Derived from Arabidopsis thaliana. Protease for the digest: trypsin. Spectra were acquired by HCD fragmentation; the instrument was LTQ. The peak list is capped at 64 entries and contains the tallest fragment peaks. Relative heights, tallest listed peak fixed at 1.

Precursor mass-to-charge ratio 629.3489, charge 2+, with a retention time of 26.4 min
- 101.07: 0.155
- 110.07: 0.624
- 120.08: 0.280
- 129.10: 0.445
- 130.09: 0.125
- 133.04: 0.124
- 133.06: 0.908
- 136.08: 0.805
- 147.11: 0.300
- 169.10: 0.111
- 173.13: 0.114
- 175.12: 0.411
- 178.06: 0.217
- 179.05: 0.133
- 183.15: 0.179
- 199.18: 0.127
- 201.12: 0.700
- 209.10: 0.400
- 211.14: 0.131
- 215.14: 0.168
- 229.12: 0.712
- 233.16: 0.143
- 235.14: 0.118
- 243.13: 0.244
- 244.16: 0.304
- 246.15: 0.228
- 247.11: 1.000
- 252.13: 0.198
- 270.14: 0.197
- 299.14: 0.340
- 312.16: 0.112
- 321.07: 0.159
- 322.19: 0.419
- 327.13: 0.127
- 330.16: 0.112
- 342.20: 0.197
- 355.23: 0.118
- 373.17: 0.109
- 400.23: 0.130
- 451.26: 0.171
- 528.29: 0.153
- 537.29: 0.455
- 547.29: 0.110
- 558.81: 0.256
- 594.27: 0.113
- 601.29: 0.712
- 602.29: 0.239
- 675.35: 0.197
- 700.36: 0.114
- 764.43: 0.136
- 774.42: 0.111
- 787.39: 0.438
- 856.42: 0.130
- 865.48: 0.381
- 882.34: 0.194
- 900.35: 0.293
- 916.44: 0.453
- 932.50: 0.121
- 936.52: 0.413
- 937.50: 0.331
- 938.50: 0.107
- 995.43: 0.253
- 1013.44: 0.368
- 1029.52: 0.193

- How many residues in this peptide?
  11 residues.

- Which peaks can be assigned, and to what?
  175.12 = y1; 451.26 = y3; 764.43 = y6; 865.48 = y7; 936.52 = y8; 537.29 = y9^2; 322.19 = b3; 528.29 = y9-H2O^2; 110.07 = imm H; 136.08 = imm Y

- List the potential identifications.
  LAHATVVDLYR
Estimated confidence: almost certain

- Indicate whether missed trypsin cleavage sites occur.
  No missed cleavages.

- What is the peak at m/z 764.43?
  At m/z 764.43: y6, corresponding to the last 6 residues (VVDLYR), charge 1+.

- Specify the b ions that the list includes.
  b3.